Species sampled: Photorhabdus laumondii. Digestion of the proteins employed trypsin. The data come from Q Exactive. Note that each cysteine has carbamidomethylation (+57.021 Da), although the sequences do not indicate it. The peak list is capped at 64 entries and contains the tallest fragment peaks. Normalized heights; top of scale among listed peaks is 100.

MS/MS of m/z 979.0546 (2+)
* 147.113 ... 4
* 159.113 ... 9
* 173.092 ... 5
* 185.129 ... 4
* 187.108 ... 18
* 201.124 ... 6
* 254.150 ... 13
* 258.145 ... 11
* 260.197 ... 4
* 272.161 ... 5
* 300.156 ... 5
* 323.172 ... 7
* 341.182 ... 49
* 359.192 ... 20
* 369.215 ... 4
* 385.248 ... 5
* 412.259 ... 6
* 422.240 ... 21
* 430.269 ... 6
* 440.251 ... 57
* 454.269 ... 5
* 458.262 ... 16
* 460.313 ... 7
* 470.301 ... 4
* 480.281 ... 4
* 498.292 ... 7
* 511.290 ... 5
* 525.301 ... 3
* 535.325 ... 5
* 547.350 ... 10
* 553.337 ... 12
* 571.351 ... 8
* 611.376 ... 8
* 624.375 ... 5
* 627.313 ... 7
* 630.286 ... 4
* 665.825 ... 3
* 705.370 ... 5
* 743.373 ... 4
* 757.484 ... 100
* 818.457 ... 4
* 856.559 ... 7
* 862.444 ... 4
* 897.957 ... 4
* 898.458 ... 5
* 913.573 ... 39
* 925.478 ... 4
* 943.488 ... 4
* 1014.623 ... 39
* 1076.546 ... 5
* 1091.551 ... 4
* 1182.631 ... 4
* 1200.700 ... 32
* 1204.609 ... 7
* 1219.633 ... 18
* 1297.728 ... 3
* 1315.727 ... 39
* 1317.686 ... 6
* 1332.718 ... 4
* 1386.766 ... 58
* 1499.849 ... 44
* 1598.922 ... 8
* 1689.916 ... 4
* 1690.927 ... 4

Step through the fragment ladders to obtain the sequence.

For precursor m/z 979.0546 and charge 2+: neutral mass 1956.095 Da.

y series (read from the C-terminus; start 19.018, water plus a proton):
y1 147.113: +128.095 = K
y2 260.197: +113.084 = L/I
y4 460.313: +200.116 = a gap that fits L/I + S, or T + V (order open)
y5 547.350: +87.037 = S
y7 757.484: +210.134 = a gap that fits L/I + P (order open)
y8 856.559: +99.075 = V
y9 913.573: +57.014 = G
y10 1014.623: +101.050 = T
y11 1200.700: +186.077 = W
y12 1315.727: +115.027 = D
y13 1386.766: +71.039 = A
y14 1499.849: +113.083 = L/I
y15 1598.922: +99.073 = V
MH+ minus the last y ion: 358.18 = a gap (residues unknown)

From a start of one proton (1.007), the b ions read from the N-terminal end:
b2 187.108: +186.101 = a gap that fits S + V (order open)
b3 258.145: +71.037 = A
b4 359.192: +101.047 = T
b5 458.262: +99.070 = V
b6 571.351: +113.089 = L/I
b(n) 943.488: +372.137 = a gap (residues unknown)

From these steps alone: <gap 186.101>ATVLADWTGV<gap 210.134>S<gap 200.116>LK. L = Leu or Ile.

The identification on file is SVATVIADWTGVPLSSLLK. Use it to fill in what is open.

186.101: SV, 186.100 by calculation
210.134: PL, 210.137 by calculation
200.116: SL, 200.116 by calculation
Its calculated mass is 1956.093 Da, and the precursor gives 1956.095.

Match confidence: confident, 99%
Labelled peaks: y1 (147.113) | a2 (159.113) | internal AT (173.092) | internal IA (185.129) | b2 (187.108) | internal TV (201.124) | internal GVP (254.150) | b3 (258.145) | y2 (260.197) | internal VAT (272.161) | internal IAD (300.156) | b4-H2O (341.182) | b4 (359.192) | internal ATVI (385.248) | a5 (430.269) | b5-H2O (440.251) | b5 (458.262) | y4 (460.313) | internal PLSSL (498.292) | y5 (547.350) | b6-H2O (553.337) | b6 (571.351) | internal PLSSLL (611.376) | b7-H2O (624.375) | y7 (757.484) | y8 (856.559) | y9 (913.573) | b9-H2O (925.478) | b9 (943.488) | y10 (1014.623) | y11 (1200.700) | y12 (1315.727) | y13 (1386.766) | y14 (1499.849) | y15 (1598.922)